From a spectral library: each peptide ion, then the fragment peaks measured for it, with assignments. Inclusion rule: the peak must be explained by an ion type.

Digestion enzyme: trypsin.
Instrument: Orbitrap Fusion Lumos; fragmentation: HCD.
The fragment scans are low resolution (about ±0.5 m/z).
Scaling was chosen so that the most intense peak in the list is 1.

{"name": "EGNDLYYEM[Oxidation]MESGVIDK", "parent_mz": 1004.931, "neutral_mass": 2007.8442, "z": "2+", "mz": [262.18, 283.08, 301.12, 375.20, 398.12, 416.23, 501.17, 511.23, 529.25, 531.32, 618.27, 619.22, 674.26, 675.29, 692.28, 747.31, 878.39, 879.40, 1154.51, 1317.58, 1318.55, 1480.77, 1481.68], "intensity": [0.24, 0.38, 0.11, 0.56, 1.00, 0.43, 0.29, 0.25, 0.24, 0.32, 0.45, 0.20, 0.17, 0.21, 0.11, 0.19, 0.19, 0.12, 0.22, 0.74, 0.63, 0.50, 0.52], "assignment": ["y2", "b3-H2O", "b3", "y3", "b4-H2O", "b4", "a5", "b5-H2O", "b5", "y5", "y6", "y6+i", "b6-H2O", "b6-NH3", "b6", "y7", "y8", "y8+i", "y10", "y11", "y11+i", "y12", "y12+i"]}
Chance of being right: 95%
Also possible: EGNDLYYEMM[Oxidation]ESGVIDK (5%)

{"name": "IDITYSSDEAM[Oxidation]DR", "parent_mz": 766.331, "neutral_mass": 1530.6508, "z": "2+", "mz": [175.09, 201.17, 229.17, 342.22, 425.26, 443.29, 508.26, 620.32, 637.33, 752.30, 757.64, 839.40, 840.39, 926.38, 927.41, 1089.49, 1090.48, 1190.51, 1191.45, 1303.60, 1418.60], "intensity": [0.16, 0.19, 0.37, 0.15, 0.18, 0.17, 0.11, 0.11, 0.18, 0.18, 0.20, 0.32, 0.14, 1.00, 0.33, 0.77, 0.33, 0.68, 0.33, 0.19, 0.08], "assignment": ["y1", "a2", "b2", "b3", "b4-H2O", "b4", "y4", "y5-NH3", "y5", "y6", "prec-H2O(2+)", "y7", "y7+i", "y8", "y8+i", "y9", "y9+i", "y10", "y10+i", "y11", "y12"]}
Chance of being right: 99%

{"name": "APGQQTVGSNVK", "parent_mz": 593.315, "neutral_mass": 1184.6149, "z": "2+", "mz": [169.09, 226.14, 246.23, 326.23, 354.26, 360.27, 447.31, 482.36, 504.32, 505.32, 549.12, 558.04, 565.36, 583.41, 584.66, 585.39, 603.40, 604.43, 682.40, 704.46, 705.46, 739.44, 814.50, 815.47, 816.49, 832.47, 833.49, 922.49, 923.47, 940.51, 941.53, 943.53, 960.57, 961.60, 1000.58, 1001.53, 1017.60, 1018.59, 1039.56, 1114.61], "intensity": [0.09, 0.03, 0.04, 0.03, 0.08, 0.02, 0.05, 0.05, 0.23, 0.06, 0.19, 1.00, 0.02, 0.03, 0.12, 0.03, 0.15, 0.04, 0.04, 0.27, 0.08, 0.02, 0.03, 0.11, 0.04, 0.21, 0.08, 0.02, 0.02, 0.06, 0.03, 0.03, 0.05, 0.03, 0.06, 0.02, 0.37, 0.19, 0.02, 0.03], "assignment": ["b2", "b3", "y2", "a4", "b4", "y3", "y4", "b5", "y5", "y5+i", "y11-H2O(2+)", "y11(2+)", "b6-H2O", "b6", "prec-H2O(2+)", "y6-H2O", "y6", "y6+i", "b7", "y7", "y7+i", "b8", "y8-H2O", "y8-NH3", "y8-NH3+i", "y8", "y8+i", "b10-H2O", "b10-NH3", "b10", "b10+i", "y9-NH3", "y9", "y9+i", "y10-NH3", "y10-NH3+i", "y10", "y10+i", "b11", "y11"]}
Chance of being right: 99%

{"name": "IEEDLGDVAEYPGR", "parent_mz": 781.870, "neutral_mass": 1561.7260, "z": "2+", "mz": [175.10, 215.12, 243.15, 312.21, 329.22, 372.19, 487.28, 488.36, 492.31, 493.20, 572.29, 600.42, 621.32, 622.29, 692.41, 693.40, 791.50, 792.46, 906.48, 907.42, 963.49, 964.48, 1076.59, 1077.56, 1191.64, 1192.59, 1206.61, 1302.66, 1320.64, 1321.67, 1449.68, 1450.68], "intensity": [0.06, 0.25, 0.31, 0.12, 0.37, 0.05, 0.22, 0.05, 0.37, 0.08, 0.07, 0.05, 0.17, 0.08, 0.51, 0.12, 0.38, 0.14, 0.22, 0.09, 1.00, 0.45, 0.31, 0.15, 0.24, 0.15, 0.08, 0.08, 0.43, 0.26, 0.10, 0.09], "assignment": ["y1", "a2 or y2-NH3", "b2", "y3-NH3", "y3", "b3", "b4", "b4+i", "y4", "y4+i", "a5", "b5", "y5", "y5+i", "y6", "y6+i", "y7", "y7+i", "y8", "y8+i", "y9", "y9+i", "y10", "y10+i", "y11", "y11+i", "a11", "y12-H2O", "y12", "y12+i", "y13", "y13+i"]}
Chance of being right: 99%

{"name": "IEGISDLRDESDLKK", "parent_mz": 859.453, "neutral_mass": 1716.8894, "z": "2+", "mz": [215.23, 243.21, 275.28, 300.26, 385.32, 388.39, 389.32, 486.34, 552.56, 590.46, 615.36, 719.49, 738.76, 803.21, 850.76, 999.59, 1000.54, 1103.65, 1104.62, 1128.62, 1129.60, 1201.66, 1305.75, 1306.74, 1312.67, 1330.68, 1331.64, 1443.76, 1444.76, 1458.76, 1475.81, 1476.77, 1571.81, 1572.79], "intensity": [0.11, 0.14, 0.18, 0.19, 0.09, 0.20, 0.05, 0.05, 0.10, 0.05, 0.05, 0.05, 0.28, 0.14, 0.35, 0.09, 0.05, 0.13, 0.08, 0.07, 0.05, 0.06, 0.10, 0.08, 0.06, 1.00, 0.67, 0.38, 0.33, 0.07, 0.08, 0.09, 0.13, 0.13], "assignment": ["a2", "b2", "y2", "b3", "a4", "y3", "y3+i", "y4-NH3", "y9(2+)", "y5", "b6", "y6", "y13(2+)", "y14(2+)", "prec-H2O(2+)", "b9", "b9+i", "y9", "y9+i", "b10", "b10+i", "y10-NH3", "y11", "y11+i", "b12-H2O", "b12", "b12+i", "b13", "b13+i", "y13-NH3", "y13", "y13+i", "b14", "b14+i"]}
Chance of being right: 99%

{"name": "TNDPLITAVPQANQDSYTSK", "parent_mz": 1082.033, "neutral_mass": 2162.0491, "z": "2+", "mz": [331.20, 411.23, 428.23, 498.26, 513.35, 523.34, 524.33, 541.35, 542.36, 567.36, 585.34, 636.37, 637.35, 654.41, 655.39, 700.40, 755.42, 808.47, 826.51, 827.47, 828.43, 907.63, 925.56, 926.61, 942.48, 943.45, 1005.51, 1013.55, 1014.53, 1220.62, 1221.59, 1238.65, 1239.60, 1337.72, 1338.69, 1408.72, 1409.70, 1509.78, 1510.76, 1622.86, 1623.82], "intensity": [0.08, 0.06, 0.05, 0.02, 0.04, 0.03, 0.04, 0.11, 0.03, 0.02, 0.07, 0.03, 0.03, 0.20, 0.06, 0.04, 0.04, 0.06, 0.07, 0.04, 0.04, 0.03, 0.07, 0.03, 0.06, 0.03, 0.03, 0.07, 0.03, 0.05, 0.09, 1.00, 0.65, 0.14, 0.10, 0.10, 0.09, 0.25, 0.19, 0.05, 0.04], "assignment": ["b3", "b4-NH3", "b4", "y4", "a5", "b5-H2O", "b5-NH3", "b5", "b5+i", "y5-H2O", "y5", "b6-H2O", "b6-NH3", "b6", "b6+i", "y6", "b7", "b8-H2O", "b8", "b8+i", "y7", "b9-H2O", "b9", "b9+i", "y8", "y8+i", "b10-NH3", "y9", "y9+i", "y11-H2O", "y11-NH3 or b12", "y11", "y11+i", "y12", "y12+i", "y13", "y13+i", "y14", "y14+i", "y15", "y15+i"]}
Chance of being right: 99%